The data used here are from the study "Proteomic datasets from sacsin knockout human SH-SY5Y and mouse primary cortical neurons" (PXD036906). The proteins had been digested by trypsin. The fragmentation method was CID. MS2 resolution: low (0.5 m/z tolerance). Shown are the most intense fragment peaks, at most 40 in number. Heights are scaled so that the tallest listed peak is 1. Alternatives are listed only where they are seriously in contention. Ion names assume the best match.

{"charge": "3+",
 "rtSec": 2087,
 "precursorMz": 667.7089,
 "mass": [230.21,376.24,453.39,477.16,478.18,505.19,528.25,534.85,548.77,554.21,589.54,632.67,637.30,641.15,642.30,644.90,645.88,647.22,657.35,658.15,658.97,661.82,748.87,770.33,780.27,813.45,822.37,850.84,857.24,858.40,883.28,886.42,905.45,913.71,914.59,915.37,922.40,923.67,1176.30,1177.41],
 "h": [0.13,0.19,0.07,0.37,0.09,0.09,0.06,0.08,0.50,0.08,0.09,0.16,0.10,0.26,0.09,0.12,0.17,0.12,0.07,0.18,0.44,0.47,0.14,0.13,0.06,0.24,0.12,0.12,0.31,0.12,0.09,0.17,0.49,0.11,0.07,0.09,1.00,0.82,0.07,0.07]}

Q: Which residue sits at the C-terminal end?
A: K, lysine.

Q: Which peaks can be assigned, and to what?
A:
  376.24 y1
  505.19 y2
  905.45 y6
  453.39 y6++
  850.84 y13++
  528.25 b3
  770.33 b5
  883.28 b6
  548.77 b8++
  641.15 b10++
  748.87 b12++
  813.45 b13++
  661.82 prec-H2O+++

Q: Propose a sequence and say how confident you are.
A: (tmt)-ANLNQLGRPSSEEK(tmt)
Probability: 99%

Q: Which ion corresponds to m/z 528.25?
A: That's b3 at m/z 528.25, in other words the first 3 residues (ANL), charge 1+.

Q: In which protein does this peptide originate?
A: Mitochondrial glutamate carrier 1 (Slc25a22, Q9D6M3), residues 209 to 222.

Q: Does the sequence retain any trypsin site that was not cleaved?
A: Missed cleavages: none.